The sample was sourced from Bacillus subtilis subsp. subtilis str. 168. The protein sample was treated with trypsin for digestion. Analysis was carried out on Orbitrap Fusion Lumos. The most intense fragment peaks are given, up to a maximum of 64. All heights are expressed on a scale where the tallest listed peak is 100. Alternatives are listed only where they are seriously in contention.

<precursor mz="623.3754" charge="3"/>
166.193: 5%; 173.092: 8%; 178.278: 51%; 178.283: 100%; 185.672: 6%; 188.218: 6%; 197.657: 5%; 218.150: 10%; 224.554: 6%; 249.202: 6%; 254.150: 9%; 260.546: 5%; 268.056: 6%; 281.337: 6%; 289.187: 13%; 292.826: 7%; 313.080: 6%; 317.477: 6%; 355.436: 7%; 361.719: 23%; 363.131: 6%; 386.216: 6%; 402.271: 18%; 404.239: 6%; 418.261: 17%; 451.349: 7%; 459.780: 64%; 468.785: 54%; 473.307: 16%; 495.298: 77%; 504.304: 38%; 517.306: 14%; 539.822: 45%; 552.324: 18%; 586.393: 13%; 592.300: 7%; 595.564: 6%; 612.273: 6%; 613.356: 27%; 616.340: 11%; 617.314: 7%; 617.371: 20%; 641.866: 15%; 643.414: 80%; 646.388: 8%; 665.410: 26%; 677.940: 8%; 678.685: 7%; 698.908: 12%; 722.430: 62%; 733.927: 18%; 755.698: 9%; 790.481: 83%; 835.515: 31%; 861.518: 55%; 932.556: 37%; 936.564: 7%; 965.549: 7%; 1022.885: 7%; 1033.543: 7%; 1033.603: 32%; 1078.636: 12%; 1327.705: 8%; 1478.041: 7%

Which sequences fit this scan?
#1 VRGAPAIGITAAFGLALAAK (prob. 99%)

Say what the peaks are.
y2 = 218.150; y3 = 289.187; y4 = 402.271; y5 = 473.307; y6 = 586.393; y7 = 643.414; y8 = 790.481; y9 = 861.518; y10 = 932.556; y11 = 1033.603; y11(2+) = 517.306; b6 = 552.324; b7 = 665.410; b8 = 722.430; b8(2+) = 361.719; b9 = 835.515; b9(2+) = 418.261; b10 = 936.564; b10(2+) = 468.785; b11(2+) = 504.304; b12 = 1078.636; b12(2+) = 539.822; b13(2+) = 613.356; b14(2+) = 641.866; b16(2+) = 733.927; b10-H2O(2+) = 459.780; b11-H2O(2+) = 495.298; prec-H2O(3+) = 617.371; internal TA = 173.092

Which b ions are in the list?
b6, b7, b8, b9, b10, b11, b12, b13, b14 and b16.

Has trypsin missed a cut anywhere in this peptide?
Count: 1. Location: after R2.

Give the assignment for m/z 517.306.
The identity of the m/z 517.306 peak is y11(2+): the last 11 residues (TAAFGLALAAK), charge 2+.

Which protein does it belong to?
Methylthioribose-1-phosphate isomerase (mtnA, O31662), residues 50 to 69.